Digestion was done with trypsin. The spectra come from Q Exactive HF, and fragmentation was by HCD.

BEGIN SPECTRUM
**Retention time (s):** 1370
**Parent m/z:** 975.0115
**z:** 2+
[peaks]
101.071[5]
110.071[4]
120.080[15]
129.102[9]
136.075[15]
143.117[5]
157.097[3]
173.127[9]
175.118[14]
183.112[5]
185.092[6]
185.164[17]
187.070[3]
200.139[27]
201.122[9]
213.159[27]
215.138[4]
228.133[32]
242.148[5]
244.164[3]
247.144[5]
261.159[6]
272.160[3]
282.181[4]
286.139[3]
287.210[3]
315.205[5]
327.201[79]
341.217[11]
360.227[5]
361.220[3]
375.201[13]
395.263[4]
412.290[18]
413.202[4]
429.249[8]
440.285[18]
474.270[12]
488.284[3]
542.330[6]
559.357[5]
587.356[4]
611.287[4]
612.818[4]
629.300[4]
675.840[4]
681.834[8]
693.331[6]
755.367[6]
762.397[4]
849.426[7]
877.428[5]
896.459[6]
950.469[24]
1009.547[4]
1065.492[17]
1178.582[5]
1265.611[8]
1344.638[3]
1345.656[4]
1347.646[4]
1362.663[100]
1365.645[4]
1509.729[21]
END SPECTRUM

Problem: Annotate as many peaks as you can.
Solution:
y1: 175.12
y3: 361.22
y6: 693.33
y8: 849.43
y9: 950.47
y10: 1065.49
y11: 1178.58
y12: 1265.61
y13: 1362.66
y13++: 681.83
y14: 1509.73
y14++: 755.37
b2: 213.16
b3: 327.20
b4: 440.29
b5: 587.36
y13-H2O: 1344.64
a2: 185.16
a4: 412.29
a5: 559.36
int GV-CO: 129.10
int GV: 157.10
int SI-CO: 173.13
int SI-H2O: 183.11
int PS: 185.09
int LN-CO: 200.14
int SI: 201.12
int LN: 228.13
int IF: 261.16
int LNI: 341.22
int NIF: 375.20
int PSID: 413.20
int LNIF: 488.28
Imm-F: 120.08

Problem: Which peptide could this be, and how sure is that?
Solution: VLNIFPSIDTGVC(+57.02)ATSVR
How sure: 99%

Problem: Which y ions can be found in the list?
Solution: y1, y3, y6, y8, y9, y10, y11, y12, y13 and y14.

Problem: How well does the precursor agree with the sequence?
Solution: Calc. m/z 975.0117, error -0.2 ppm.

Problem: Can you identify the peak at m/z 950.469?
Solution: m/z 950.469 is y9: the last 9 residues (TGVCATSVR), charge 1+.